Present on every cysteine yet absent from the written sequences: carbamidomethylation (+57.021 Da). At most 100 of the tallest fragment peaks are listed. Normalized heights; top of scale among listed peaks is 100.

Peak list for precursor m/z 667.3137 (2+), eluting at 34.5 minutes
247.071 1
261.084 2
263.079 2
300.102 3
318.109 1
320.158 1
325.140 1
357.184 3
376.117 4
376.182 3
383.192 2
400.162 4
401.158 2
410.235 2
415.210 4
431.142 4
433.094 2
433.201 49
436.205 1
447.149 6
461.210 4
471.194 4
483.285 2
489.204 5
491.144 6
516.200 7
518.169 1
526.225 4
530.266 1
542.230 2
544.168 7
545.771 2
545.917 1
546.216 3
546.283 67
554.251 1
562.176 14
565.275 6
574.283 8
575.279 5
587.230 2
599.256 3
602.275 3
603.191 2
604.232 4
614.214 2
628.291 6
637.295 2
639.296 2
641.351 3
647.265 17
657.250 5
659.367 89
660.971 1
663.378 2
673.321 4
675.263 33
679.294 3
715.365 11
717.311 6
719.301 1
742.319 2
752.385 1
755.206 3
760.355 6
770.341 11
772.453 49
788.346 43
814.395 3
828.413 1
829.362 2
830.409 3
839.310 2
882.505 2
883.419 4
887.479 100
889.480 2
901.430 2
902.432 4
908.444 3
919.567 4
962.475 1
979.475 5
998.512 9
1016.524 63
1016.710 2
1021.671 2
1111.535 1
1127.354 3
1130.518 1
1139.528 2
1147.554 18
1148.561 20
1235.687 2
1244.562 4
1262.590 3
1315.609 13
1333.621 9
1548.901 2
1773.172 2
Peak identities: 376.182 y4 | 433.201 y5 | 546.283 y6 | 659.367 y7 | 772.453 y8 | 887.479 y9 | 1016.524 y10 | 1147.554 y11 | 574.283 y11^2+ | 1262.590 y12 | 318.109 b3 | 447.149 b4 | 562.176 b5 | 675.263 b6 | 788.346 b7 | 901.430 b8 | 1130.518 b11 | 641.351 y7-H2O | 998.512 y10-H2O | 565.275 y11-H2O^2+ | 1244.562 y12-H2O | 300.102 b3-H2O | 544.168 b5-H2O | 657.250 b6-H2O | 770.341 b7-H2O | 883.419 b8-H2O | 647.265 a6 | 760.355 a7 | 1333.621 p | 376.117 internal-DME | 491.144 internal-DMED | 1148.561 y11 13C
Best hit: ADMEDLLLGGDGK (0.99)
Error: -7.7 ppm; Share of listed intensity explained: 77%; Bonds covered: 10 of 12; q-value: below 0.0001; Protein match: Carboxypeptidase (PDIGIT_LOCUS9668, A0A9W4UIF6); Protein positions: 487-499; Residues the ladder does not order: G10-D11, G12-K13

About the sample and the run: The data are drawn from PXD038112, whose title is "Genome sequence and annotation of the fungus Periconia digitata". Sample source (organism): Periconia digitata. Proteolysis: trypsin. The mass spectrometer was timsTOF Pro.